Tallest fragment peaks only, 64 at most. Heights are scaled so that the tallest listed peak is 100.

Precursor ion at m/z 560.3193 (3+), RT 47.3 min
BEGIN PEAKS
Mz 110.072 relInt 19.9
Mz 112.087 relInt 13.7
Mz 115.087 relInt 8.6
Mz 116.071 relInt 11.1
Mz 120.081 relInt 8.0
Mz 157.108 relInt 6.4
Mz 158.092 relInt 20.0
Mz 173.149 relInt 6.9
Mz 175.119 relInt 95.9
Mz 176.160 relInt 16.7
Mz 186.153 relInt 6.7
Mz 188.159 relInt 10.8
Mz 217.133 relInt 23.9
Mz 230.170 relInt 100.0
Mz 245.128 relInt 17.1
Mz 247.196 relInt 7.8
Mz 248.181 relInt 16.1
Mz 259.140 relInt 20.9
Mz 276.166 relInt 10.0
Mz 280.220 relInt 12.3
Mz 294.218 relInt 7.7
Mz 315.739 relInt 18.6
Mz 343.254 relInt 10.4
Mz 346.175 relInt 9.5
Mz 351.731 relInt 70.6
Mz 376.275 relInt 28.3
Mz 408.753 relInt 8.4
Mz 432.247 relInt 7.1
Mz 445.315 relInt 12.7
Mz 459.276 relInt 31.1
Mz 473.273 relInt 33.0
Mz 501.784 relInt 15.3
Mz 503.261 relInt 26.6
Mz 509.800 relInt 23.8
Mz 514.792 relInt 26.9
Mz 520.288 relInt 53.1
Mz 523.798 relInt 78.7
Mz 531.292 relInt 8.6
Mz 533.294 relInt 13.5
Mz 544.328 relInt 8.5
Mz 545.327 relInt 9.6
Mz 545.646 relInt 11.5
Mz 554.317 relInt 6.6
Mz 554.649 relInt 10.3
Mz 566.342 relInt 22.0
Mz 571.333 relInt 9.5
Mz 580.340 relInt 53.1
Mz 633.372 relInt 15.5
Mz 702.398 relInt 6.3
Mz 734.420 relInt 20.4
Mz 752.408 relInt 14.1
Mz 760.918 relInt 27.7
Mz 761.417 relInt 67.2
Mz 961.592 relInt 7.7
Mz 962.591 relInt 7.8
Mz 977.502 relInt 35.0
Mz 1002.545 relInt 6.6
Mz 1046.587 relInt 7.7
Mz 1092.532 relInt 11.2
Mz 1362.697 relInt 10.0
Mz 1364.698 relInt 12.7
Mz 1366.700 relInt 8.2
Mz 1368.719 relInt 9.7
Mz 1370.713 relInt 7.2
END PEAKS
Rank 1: [TMT6plex]-K[TMT6plex]DNETIPFTR
Reliability: 0.99
Other possibilities: none close
Elemental formula: C69[13C]8H125N17[15N]2O22; Monoisotopic mass: 1677.9456 Da; Share of listed intensity explained: 61%; From protein: Myopalladin (MYPN, F7CVQ7); Residues: 1205-1214
What each peak is: 230.170 cleaved tag; 175.119 y1+; 523.798 b5++; 351.731 b2++; 520.288 y4+; 580.340 b6++; 977.502 y8+; 473.273 b4++; 514.792 b5-H2O++; 503.261 y4-NH3+; 217.133 int. PF-CO; 259.140 y2-NH3+; 734.420 y6+; 158.092 y1-NH3+; 245.128 int. PF; 633.372 y5+; 112.087 immonium R-NH3; 1092.532 y9+; 554.649 precursor-NH3+++; 276.166 y2+; 346.175 int. PFT; 571.333 b6-H2O++; 408.753 b3++; 120.081 immonium F; 294.218 b1++; 1046.587 b5+; 554.317 precursor-H2O+++; 157.108 y1-H2O+; 702.398 b8++

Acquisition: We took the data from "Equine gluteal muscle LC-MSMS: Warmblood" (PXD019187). Organism(s): Equus caballus. Sample conditions: strain: Warmblood; material: gluteus medius muscle; mixed groups: myofibrillar myopathy and control horses in one TMT10 set; extract: RIPA buffer protein extract, tryptic peptides. The sample was digested using trypsin. Instrument for these spectra: Q Exactive HF.